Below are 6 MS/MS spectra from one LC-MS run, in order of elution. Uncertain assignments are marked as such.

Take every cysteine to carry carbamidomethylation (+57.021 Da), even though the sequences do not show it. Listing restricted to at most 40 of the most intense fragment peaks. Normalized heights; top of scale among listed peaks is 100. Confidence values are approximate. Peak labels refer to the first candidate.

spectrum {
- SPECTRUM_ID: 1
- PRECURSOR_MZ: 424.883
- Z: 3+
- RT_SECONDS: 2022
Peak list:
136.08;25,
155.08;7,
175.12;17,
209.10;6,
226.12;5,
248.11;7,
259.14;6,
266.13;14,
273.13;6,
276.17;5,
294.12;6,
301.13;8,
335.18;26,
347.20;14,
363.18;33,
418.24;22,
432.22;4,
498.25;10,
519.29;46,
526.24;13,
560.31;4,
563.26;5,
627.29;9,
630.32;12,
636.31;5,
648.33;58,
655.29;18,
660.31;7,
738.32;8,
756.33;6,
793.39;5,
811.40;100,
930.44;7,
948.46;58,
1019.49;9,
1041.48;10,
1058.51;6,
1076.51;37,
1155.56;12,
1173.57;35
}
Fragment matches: -
Proposed peptide: unassigned

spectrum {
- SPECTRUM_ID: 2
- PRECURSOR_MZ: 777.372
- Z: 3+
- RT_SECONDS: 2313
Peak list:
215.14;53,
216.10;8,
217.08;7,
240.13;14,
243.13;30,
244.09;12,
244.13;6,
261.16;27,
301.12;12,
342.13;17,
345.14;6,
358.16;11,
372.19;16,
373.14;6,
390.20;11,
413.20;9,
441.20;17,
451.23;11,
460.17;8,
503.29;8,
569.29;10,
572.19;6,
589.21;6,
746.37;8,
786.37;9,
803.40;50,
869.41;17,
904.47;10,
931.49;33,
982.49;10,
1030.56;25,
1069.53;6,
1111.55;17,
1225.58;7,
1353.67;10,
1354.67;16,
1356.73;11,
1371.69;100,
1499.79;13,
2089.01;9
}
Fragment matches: -
Proposed peptide: no peptide assigned

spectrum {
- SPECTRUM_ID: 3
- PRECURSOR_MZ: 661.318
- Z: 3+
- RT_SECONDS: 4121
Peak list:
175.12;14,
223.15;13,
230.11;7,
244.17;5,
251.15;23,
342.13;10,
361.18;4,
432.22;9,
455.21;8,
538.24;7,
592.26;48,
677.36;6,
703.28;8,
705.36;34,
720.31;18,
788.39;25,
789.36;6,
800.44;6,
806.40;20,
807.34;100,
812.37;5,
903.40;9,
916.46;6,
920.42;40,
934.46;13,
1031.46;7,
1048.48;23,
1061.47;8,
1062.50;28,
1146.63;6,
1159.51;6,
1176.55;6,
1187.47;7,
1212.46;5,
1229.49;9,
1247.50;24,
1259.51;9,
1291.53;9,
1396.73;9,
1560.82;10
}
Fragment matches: 175.12 y1, 223.15 a2, 230.11 int. TQ, 251.15 b2, 342.13 int. PDE, 361.18 y3, 432.22 y4, 455.21 int. LPDE, 703.28 y6-NH3, 705.36 b6, 720.31 y6, 788.39 b7-H2O, 806.40 b7, 807.34 y7, 903.40 y8-NH3, 916.46 b8-H2O, 920.42 y8, 934.46 b8, 1031.46 y9-NH3, 1048.48 y9, 1159.51 y10-NH3, 1176.55 y10
Proposed peptide: HLPDEITQQISQCAADR
Confidence in the match: moderate

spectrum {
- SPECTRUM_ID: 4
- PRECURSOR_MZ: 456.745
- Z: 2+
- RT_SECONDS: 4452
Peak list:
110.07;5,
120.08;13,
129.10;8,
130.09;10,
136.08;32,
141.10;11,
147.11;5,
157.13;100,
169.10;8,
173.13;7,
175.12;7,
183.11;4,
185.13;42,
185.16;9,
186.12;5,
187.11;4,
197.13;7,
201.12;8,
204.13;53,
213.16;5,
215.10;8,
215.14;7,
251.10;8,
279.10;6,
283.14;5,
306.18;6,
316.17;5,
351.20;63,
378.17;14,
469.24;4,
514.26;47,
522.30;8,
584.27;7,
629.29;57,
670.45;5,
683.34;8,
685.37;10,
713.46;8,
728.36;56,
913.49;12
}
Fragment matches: -
Proposed peptide: not identified

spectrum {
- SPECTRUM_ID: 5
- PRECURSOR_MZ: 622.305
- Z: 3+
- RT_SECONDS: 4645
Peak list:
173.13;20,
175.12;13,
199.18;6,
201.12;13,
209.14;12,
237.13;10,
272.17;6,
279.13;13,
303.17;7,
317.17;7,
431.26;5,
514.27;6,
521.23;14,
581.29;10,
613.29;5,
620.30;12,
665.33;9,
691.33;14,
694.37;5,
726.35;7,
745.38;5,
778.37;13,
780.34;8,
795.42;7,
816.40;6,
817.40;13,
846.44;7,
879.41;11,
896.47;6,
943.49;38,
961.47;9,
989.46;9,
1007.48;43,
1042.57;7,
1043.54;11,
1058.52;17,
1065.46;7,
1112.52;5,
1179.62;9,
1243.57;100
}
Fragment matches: 175.12 y1, 521.23 y3, 620.30 y4, 691.33 y5, 778.37 y6, 879.41 y7, 989.46 y9-H2O
Proposed peptide: SSNIQNTIGATSAVWCR
Confidence in the match: high

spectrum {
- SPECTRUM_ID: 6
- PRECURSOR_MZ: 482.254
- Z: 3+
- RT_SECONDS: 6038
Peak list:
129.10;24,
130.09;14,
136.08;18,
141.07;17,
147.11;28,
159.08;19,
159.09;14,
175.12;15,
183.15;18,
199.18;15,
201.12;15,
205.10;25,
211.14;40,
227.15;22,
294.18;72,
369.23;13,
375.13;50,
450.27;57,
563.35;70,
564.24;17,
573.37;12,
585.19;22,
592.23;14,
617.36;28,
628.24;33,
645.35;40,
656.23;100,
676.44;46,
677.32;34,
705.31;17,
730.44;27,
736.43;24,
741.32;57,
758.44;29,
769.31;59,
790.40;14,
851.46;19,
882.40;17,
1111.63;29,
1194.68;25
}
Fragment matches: 130.09 y1-NH3, 141.07 int. AS-H2O, 147.11 y1, 159.08 int. AS, 294.18 y2, 450.27 y4, 563.35 y5, 585.19 b6, 592.23 b7-CH4SO, 628.24 a7, 656.23 b7, 676.44 y6, 705.31 b8-CH4SO, 741.32 a8, 769.31 b8, 882.40 b9
Proposed peptide: ADM(+15.99)ASAAILLGVFK plus a sodium ion in place of a proton (+21.982 Da), site not determined
Confidence in the match: high

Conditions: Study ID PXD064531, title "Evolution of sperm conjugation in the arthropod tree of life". The sample: organism: Cuerna striata; material: spermatostyles (pooled from several males); extract: SDS-PAGE gel slice, in-gel tryptic digest; fraction: gel slice 2. Proteolysis was carried out with trypsin. Acquisition instrument: Orbitrap Fusion Lumos.